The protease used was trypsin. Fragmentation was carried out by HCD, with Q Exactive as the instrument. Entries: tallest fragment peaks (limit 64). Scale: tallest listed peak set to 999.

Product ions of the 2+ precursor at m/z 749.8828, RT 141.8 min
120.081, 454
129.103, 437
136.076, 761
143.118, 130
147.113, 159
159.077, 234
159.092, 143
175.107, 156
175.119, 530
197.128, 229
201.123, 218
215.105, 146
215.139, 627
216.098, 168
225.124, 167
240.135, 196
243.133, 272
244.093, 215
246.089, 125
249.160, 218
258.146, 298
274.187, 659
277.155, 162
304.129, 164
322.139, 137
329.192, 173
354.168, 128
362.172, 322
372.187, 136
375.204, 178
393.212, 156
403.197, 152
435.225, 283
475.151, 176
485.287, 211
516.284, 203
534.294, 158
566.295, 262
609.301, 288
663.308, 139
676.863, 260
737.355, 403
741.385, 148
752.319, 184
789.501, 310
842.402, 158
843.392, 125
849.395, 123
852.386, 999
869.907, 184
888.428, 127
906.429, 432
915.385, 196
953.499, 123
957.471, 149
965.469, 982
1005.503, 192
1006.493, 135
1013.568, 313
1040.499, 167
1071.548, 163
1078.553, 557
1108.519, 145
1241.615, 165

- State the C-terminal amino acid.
  R, arginine.

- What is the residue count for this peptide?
  It contains 13 residues.

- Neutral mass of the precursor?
  1497.751 Da, obtained as 2 × (m/z − 1.00728).

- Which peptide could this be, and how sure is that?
    VGTYLIDQGYDVR - 99%

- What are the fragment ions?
  * 175.119 = y1
* 274.187 = y2
* 609.301 = y5
* 737.355 = y6
* 852.386 = y7
* 965.469 = y8
* 1078.553 = y9
* 1241.615 = y10
* 258.146 = b3
* 534.294 = b5
* 372.187 = y3-NH3
* 240.135 = b3-H2O
* 403.197 = b4-H2O
* 516.284 = b5-H2O
* 129.103 = a2
* 159.077 = GT internal
* 215.105 = DV internal
* 216.098 = DQ-CO internal
* 244.093 = DQ internal
* 249.160 = YL-CO internal
* 277.155 = YL internal
* 304.129 = GTY-H2O internal
* 322.139 = GTY internal
* 435.225 = GTYL internal
* 136.076 = imm(Y)